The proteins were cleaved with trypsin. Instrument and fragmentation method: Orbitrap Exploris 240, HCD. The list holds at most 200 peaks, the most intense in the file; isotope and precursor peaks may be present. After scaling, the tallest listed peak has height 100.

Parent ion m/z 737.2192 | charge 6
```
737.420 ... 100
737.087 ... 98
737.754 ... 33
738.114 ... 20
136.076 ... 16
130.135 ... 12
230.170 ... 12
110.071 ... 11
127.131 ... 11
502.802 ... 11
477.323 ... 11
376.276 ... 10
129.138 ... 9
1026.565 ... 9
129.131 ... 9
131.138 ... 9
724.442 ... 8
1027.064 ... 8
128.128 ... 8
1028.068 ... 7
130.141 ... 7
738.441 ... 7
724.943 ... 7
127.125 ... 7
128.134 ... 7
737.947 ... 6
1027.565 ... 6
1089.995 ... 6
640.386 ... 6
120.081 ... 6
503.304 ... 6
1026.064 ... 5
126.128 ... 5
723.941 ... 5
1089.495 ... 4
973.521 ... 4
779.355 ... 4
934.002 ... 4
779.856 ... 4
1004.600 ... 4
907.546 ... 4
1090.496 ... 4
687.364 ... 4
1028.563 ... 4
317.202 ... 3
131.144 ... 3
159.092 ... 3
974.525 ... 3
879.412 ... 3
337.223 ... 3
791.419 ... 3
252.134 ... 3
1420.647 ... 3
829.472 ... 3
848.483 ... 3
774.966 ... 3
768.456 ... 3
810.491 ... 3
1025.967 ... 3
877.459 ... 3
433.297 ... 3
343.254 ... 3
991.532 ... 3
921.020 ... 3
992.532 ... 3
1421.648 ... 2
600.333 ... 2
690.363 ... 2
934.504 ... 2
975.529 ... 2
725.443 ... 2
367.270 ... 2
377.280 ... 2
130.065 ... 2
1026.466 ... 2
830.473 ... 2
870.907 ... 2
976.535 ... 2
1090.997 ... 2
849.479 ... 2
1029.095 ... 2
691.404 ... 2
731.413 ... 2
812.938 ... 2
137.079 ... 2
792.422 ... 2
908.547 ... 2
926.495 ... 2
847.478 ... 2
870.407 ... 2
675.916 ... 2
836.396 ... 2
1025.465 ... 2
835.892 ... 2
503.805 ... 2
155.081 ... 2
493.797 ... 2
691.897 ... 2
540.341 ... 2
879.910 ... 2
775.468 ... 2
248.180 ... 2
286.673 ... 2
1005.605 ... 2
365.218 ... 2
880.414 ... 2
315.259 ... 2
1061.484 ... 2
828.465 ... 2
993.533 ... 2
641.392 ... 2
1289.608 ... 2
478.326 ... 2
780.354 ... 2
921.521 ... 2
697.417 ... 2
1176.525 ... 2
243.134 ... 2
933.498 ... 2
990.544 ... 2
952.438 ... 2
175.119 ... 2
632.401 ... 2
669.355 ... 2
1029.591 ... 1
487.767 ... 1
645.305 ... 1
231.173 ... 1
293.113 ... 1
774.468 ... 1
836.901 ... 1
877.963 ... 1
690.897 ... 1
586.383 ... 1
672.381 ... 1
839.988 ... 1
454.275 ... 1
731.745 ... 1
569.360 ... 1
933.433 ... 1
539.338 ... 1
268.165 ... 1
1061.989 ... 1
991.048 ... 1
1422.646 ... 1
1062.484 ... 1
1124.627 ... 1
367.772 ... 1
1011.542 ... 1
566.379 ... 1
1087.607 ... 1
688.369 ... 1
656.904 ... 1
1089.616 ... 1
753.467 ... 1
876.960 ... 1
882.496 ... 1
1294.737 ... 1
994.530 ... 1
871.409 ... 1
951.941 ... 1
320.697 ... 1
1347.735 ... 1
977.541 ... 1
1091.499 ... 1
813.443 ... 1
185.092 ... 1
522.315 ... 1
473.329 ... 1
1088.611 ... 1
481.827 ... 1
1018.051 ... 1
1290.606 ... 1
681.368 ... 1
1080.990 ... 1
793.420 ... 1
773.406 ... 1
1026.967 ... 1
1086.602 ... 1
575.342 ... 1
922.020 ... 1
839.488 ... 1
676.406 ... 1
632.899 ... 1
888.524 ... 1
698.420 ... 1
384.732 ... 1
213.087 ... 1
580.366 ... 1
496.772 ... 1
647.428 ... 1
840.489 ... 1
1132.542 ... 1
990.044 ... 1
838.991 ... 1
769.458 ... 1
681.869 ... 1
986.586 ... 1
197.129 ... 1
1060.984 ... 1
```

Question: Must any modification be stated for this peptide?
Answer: Yes. The peptide carries the following: a TMT 6/10/11-plex tag on the N-terminus, a TMT 6/10/11-plex tag on K23 and a TMT 6/10/11-plex tag on K33.

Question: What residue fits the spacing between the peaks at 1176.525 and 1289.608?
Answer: Gap of 113.083 observed, consistent with residue mass 113.084 for leucine or isoleucine (L/I).

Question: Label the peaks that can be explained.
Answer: 376.28 = y1 +K[TMT6plex], 477.32 = y2 +T, 640.39 = y3 +Y, 320.70 = y3^2+, 753.47 = y4 +L, 810.49 = y5 +G, 907.55 = y6 +P, 454.28 = y6^2+, 1004.60 = y7 +P, 502.80 = y7^2+, 672.38 = y14^3+, 317.20 = b1 +[TMT6plex]-S, 600.33 = b3 +PW, 687.36 = b4 +S, 933.43 = b6 +MD, 1176.53 = b8 +EN, 1289.61 = b9 +L, 1420.65 = b10 +M, 779.36 = b11^2+ +H, 835.89 = b12^2+ +I, 879.41 = b13^2+ +S, 1025.47 = b15^2+ +YE, 1060.98 = b16^2+ +A, 1089.50 = b17^2+ +G, 986.59 = y7-18, 493.80 = y7-18^2+, 669.36 = b4-18, 870.41 = b13-18^2+, 951.94 = b14-18^2+, 952.44 = b14-17^2+, 1080.99 = b17-17^2+, 155.08 = int. PG, 243.13 = int. LE, 252.13 = int. PPG, 268.17 = int. PGL, 293.11 = int. YE, 365.22 = int. PPGL, 569.36 = int. NPK[TMT6plex], 697.42 = int. PK[TMT6plex]NQ, 768.46 = int. PK[TMT6plex]NQA, 110.07 = H immonium, 136.08 = Y immonium, 159.09 = W immonium, 230.17 = cleaved tag, 126.13 = reporter ion, 127.13 = reporter ion, 127.13 = reporter ion, 128.13 = reporter ion, 128.13 = reporter ion, 129.13 = reporter ion, 129.14 = reporter ion, 130.14 = reporter ion, 130.14 = reporter ion, 131.14 = reporter ion, 131.14 = reporter ion, 137.08 = Y immonium isotope, 231.17 = cleaved tag isotope, 377.28 = y1 isotope, 478.33 = y2 isotope, 503.30 = y7^2+ isotope, 503.81 = y7^2+ 2nd isotope, 641.39 = y3 isotope, 688.37 = b4 isotope, 698.42 = int. PK[TMT6plex]NQ isotope, 769.46 = int. PK[TMT6plex]NQA isotope, 779.86 = b11^2+ isotope, 780.35 = b11^2+ 2nd isotope, 836.40 = b12^2+ isotope, 836.90 = b12^2+ 2nd isotope, 870.91 = b13-18^2+ isotope, 871.41 = b13-18^2+ 2nd isotope, 879.91 = b13^2+ isotope, 880.41 = b13^2+ 2nd isotope, 908.55 = y6 isotope, 1005.61 = y7 isotope, 1025.97 = b15^2+ isotope, 1026.47 = b15^2+ 2nd isotope, 1026.97 = b15^2+ 3rd isotope, 1061.48 = b16^2+ isotope, 1061.99 = b16^2+ 2nd isotope, 1062.48 = b16^2+ 3rd isotope, 1090.00 = b17^2+ isotope, 1090.50 = b17^2+ 2nd isotope, 1091.00 = b17^2+ 3rd isotope, 1290.61 = b9 isotope, 1421.65 = b10 isotope, 1422.65 = b10 2nd isotope

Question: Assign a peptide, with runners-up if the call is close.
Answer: [TMT6plex]-SPWSMDENLMHISYEAGILENPK[TMT6plex]NQAPPGLYTK[TMT6plex], probability 99%

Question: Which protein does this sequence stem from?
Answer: Argininosuccinate synthase (Ass1, P16460), residues 177 to 209.

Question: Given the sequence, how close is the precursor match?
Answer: The m/z calculates to 737.2189, so the error is +0.5 ppm.

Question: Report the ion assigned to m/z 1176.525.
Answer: mz=1176.525; ion=b8; description=the first 8 residues (SPWSMDEN), charge 1+

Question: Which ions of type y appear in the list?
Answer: y1, y2, y3, y4, y5, y6, y7 and y14.